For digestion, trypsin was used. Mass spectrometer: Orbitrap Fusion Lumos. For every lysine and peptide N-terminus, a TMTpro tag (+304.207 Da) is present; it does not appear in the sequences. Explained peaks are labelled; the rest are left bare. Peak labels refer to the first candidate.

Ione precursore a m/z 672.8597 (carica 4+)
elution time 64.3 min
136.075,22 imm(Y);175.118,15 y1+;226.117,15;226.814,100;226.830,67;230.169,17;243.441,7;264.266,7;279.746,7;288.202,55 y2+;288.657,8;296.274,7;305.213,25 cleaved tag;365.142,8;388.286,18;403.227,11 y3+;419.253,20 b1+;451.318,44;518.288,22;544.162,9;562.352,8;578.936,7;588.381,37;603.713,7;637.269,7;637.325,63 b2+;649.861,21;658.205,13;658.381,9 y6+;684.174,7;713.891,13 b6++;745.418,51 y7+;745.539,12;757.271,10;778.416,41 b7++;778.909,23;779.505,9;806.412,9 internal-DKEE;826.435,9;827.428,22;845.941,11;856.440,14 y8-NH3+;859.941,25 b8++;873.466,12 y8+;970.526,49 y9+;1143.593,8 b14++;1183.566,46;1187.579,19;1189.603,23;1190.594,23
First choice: NW(+31.99)IDKEEYPQSAAIDLR 90%
PTMs: dioxidation on W2; Elemental formula: C107[13C]14H188N26[15N]4O38; Precursor mass error: +1.7 ppm; Share of listed intensity explained: 40%; Cleavages seen: 11 of 16; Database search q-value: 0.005; Neutral mass: 2687.410 Da; Residues whose order the peaks leave open: I3-E6, A12-I14